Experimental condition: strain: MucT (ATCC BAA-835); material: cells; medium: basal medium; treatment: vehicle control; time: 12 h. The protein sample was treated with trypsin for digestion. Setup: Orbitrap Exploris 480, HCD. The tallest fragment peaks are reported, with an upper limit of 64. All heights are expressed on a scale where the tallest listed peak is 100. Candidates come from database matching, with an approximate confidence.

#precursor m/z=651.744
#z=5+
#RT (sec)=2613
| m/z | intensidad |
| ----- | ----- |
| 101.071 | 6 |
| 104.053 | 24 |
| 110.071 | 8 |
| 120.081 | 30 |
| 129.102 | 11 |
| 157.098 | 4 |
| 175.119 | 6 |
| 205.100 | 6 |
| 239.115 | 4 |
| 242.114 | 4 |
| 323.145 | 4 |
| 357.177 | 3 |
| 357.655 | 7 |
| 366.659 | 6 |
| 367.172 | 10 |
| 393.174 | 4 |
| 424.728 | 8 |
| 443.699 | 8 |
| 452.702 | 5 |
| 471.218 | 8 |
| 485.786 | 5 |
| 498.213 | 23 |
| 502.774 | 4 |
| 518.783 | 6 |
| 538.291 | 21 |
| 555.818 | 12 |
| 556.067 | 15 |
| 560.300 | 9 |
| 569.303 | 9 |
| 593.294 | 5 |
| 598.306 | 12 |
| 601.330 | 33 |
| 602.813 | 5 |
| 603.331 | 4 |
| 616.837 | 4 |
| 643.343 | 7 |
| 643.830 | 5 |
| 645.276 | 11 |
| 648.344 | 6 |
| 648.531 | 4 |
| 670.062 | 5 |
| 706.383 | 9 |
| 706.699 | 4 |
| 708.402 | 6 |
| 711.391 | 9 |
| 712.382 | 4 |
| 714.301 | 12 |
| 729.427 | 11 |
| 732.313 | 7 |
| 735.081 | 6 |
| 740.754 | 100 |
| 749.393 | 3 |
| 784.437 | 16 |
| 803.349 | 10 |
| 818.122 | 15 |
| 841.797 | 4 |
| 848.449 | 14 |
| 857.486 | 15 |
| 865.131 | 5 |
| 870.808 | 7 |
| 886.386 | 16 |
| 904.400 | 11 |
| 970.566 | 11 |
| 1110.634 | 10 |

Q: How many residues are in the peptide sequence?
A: Peptide length = 28 residues.

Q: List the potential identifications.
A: HTQMFSATMPDNIRQLAQTLLQKPETVR
P(correct): 0.99

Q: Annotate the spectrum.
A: Imm-Q at 101.071 | Imm-M at 104.053 | Imm-H at 110.071 | Imm-F at 120.081 | y1 at 175.119 | b2 at 239.115 | b5++ at 323.145 | b6-H2O++ at 357.655 | b6++ at 366.659 | b3 at 367.172 | b7-H2O++ at 393.174 | b8-H2O++ at 443.699 | b8++ at 452.702 | y8++ at 485.786 | b4 at 498.213 | y5 at 601.330 | b5 at 645.276 | precursor-NH3^5 at 648.344 | y17+++ at 670.062 | y18+++ at 708.402 | b6-H2O at 714.301 | y6 at 729.427 | b6 at 732.313 | y19+++ at 740.754 | y20+++ at 784.437 | b7 at 803.349 | y21+++ at 818.122 | y22+++ at 841.797 | y7 at 857.486 | y23+++ at 870.808 | b8-H2O at 886.386 | b8 at 904.400 | y8 at 970.566 | y19++ at 1110.634

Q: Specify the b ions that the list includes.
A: b2, b3, b4, b5, b6, b7 and b8.